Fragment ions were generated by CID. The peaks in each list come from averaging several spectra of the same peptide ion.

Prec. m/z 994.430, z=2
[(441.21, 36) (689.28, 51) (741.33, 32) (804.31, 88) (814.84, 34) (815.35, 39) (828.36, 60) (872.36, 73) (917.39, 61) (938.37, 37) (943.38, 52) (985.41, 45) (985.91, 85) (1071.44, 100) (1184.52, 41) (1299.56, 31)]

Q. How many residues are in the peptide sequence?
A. 18 amino acid residues.

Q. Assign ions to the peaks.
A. 1071.44 is y9 | 804.31 is b8 | 985.91 is prec-NH3++ | 872.36 is y16++ | 917.39 is b9 | 828.36 is y6 | 943.38 is y7 | 689.28 is b7 | 985.41 is prec-H2O++ | 1184.52 is y10 | 815.35 is y15++ M+1 | 441.21 is y3 | 814.84 is y15++ | 741.33 is y5 | 1299.56 is y11

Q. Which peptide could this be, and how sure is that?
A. IMDGSNADIGAN[Deamidated]SYHMYK - 0.99

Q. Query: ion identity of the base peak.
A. m/z 1071.44 = y9; the last 9 residues (GANSYHMYK), charge 1+.

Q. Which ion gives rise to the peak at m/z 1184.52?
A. The ion at m/z 1184.52 is y10, corresponding to the last 10 residues (IGANSYHMYK), charge 1+.

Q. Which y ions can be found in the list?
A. y3, y5, y6, y7, y9, y10, y11, y15 and y16.

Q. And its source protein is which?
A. 4-hydroxy-7-methoxy-3-oxo-3,4-dihydro-2H-1,4-benzoxazin-2-yl glucoside beta-D-glucosidase 2, chloroplastic (GLU2, Q41761), residues 115 to 132.